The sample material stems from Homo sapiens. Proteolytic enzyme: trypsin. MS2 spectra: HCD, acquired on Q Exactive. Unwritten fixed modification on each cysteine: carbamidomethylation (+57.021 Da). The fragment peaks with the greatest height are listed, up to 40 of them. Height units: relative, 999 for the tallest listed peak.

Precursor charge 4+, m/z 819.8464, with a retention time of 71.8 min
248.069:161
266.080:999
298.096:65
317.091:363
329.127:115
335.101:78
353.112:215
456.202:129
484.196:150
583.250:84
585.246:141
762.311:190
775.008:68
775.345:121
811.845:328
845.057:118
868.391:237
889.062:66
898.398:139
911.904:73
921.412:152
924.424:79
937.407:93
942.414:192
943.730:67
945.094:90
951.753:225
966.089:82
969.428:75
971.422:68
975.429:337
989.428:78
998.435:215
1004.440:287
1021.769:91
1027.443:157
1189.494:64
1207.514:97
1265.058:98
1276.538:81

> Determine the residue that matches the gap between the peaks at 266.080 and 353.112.
Measured gap 87.032 versus residue mass 87.032: a match to serine (S).

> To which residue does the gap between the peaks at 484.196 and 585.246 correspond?
The two peaks differ by 101.050; this matches threonine (T), residue mass 101.048.

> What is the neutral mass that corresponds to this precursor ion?
First m/z − 1.00728, then × 4: 3275.356 Da.

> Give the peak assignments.
| m/z | ion |
|---|---|
| 266.080 | y2 |
| 353.112 | y3 |
| 1207.514 | y10 |
| 484.196 | b4 |
| 585.246 | b5 |
| 583.250 | b9(2+) |
| 762.311 | b12(2+) |
| 811.845 | b13(2+) |
| 868.391 | b14(2+) |
| 911.904 | b15(2+) |
| 775.008 | b19(3+) |
| 845.057 | b21(3+) |
| 898.398 | b22(3+) |
| 951.753 | b23(3+) |
| 975.429 | b24(3+) |
| 1004.440 | b25(3+) |
| 248.069 | y2-H2O |
| 335.101 | y3-H2O |
| 1189.494 | y10-H2O |
| 329.127 | b3-H2O |
| 456.202 | a4 |
| 298.096 | CH internal |
| 775.345 | b19(3+) iso1 |

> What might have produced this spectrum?
VSCHTTCYRPTCVISSCPRPLCCASSC
Match probability: 99%

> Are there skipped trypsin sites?
Zero missed sites.

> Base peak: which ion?
Peak at m/z 266.080, assigned y2: the last 2 residues (SC), charge 1+.

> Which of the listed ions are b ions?
b4, b5, b9, b12, b13, b14, b15, b19, b21, b22, b23, b24 and b25.